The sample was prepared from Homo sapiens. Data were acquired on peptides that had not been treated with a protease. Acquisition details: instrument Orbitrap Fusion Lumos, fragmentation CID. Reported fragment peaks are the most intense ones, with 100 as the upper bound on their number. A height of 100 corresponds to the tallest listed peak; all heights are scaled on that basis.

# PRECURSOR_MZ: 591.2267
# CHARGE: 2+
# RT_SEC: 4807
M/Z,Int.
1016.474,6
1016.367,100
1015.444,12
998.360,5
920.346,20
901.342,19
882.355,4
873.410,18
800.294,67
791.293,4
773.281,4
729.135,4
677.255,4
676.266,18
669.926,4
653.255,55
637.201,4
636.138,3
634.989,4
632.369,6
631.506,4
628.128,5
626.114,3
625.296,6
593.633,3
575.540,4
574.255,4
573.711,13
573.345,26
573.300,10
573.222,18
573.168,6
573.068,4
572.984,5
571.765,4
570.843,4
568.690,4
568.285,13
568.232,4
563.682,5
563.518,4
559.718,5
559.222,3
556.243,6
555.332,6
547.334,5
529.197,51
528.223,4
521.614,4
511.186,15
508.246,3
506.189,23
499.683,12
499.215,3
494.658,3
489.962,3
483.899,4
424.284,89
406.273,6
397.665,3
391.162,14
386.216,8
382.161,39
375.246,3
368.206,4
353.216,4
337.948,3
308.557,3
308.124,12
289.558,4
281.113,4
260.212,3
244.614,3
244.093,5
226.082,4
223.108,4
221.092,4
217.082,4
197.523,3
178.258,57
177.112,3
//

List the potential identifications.
1. NEFDFM(+15.99)TDF: very strong

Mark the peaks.
217.082 internal-TD | 226.082 b2-18 | 244.093 b2 | 281.113 y2 | 382.161 y3 | 391.162 b3 | 506.189 b4 | 511.186 y4-18 | 529.197 y4 | 653.255 b5 | 676.266 y5 | 773.281 y6-18 | 791.293 y6 | 800.294 b6 | 901.342 b7 | 920.346 y7-18 | 998.360 b8-18 | 1016.367 b8

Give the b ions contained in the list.
b2, b3, b4, b5, b6, b7 and b8.

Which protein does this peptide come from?
Cbp/p300-interacting transactivator 2 (CITED2, Q99967), residues 251 to 259.

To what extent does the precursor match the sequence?
Error in ppm: +0.5 (calculated m/z 591.2264).